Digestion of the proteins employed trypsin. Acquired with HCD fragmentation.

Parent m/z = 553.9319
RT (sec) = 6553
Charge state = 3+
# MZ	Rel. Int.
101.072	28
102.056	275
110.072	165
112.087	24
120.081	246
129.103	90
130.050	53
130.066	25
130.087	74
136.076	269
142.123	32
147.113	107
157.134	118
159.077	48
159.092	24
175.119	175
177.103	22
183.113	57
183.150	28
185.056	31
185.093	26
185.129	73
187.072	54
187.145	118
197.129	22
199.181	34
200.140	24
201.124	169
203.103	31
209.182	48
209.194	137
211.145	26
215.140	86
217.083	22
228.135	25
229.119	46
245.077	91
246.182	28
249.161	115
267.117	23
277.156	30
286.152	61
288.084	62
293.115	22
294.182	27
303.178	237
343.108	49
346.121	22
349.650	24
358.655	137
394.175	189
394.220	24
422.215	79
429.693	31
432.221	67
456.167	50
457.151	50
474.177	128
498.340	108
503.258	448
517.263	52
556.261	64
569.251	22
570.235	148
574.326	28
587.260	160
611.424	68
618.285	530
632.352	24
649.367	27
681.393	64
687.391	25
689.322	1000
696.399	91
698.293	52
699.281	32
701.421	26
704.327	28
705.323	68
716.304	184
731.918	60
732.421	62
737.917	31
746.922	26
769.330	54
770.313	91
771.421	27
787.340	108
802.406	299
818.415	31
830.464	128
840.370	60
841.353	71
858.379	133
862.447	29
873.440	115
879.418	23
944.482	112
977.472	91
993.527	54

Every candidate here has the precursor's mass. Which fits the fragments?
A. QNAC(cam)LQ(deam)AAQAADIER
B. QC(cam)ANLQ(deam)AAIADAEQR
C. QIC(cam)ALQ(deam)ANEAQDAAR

Pick B, QC(cam)ANLQ(deam)AAIADAEQR. Matched ions (b and y): 9 for A, 14 for B and 2 for C.

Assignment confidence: 0.99
Peaks accounted for:
101.072,a1
102.056,immonium E
112.087,immonium R-NH3
157.134,internal-AI-CO
159.077,internal-AD-CO
175.119,y1
185.129,internal-AI
187.072,internal-AD
200.140,internal-NL-CO
228.135,internal-NL
286.152,y2-NH3
303.178,y2
343.108,b3-NH3
346.121,internal-C(cam)AN
432.221,y3
456.167,b4-H2O
457.151,b4-NH3
474.177,b4
503.258,y4
569.251,b5-H2O
570.235,b5-NH3
587.260,b5
618.285,y5
689.322,y6
698.293,b6-H2O
699.281,b6-NH3
716.304,b6
769.330,b7-H2O
770.313,b7-NH3
787.340,b7
802.406,y7
840.370,b8-H2O
841.353,b8-NH3
858.379,b8
873.440,y8
944.482,y9